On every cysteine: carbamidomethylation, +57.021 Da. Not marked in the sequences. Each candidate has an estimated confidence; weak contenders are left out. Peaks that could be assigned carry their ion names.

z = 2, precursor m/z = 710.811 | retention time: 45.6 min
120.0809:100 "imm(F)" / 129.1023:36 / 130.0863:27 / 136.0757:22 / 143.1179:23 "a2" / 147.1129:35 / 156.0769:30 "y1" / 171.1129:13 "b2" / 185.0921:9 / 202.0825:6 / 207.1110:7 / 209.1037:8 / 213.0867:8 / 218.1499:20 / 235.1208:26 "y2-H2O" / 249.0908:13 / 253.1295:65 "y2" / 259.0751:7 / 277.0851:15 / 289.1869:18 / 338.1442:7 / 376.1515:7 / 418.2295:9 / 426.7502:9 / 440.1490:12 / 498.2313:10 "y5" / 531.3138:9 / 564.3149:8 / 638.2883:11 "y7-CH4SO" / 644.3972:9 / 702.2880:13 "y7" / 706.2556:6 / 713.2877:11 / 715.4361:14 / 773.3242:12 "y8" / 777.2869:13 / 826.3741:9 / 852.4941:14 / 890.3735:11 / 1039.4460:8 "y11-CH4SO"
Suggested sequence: GLFSNEAGM[Oxidation]GSTPH (prob. 0.90)
PTMs: oxidation on M9
Elemental formula: C59H89N17O22S
Calculated monoisotopic mass: 1419.6089 Da
Explained intensity: 45%
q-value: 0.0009
Precursor neutral mass: 1419.607 Da
Order not fixed by the main ion series: G1-L2, F3-E6, G8-M9, G10-T12

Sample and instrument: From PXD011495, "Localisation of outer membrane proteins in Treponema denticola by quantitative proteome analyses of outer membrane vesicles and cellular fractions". Taxonomy: Treponema denticola ATCC 35405. Conditions of this sample: strain: ATCC 35405. The digesting enzyme was trypsin. Acquisition instrument: Q Exactive.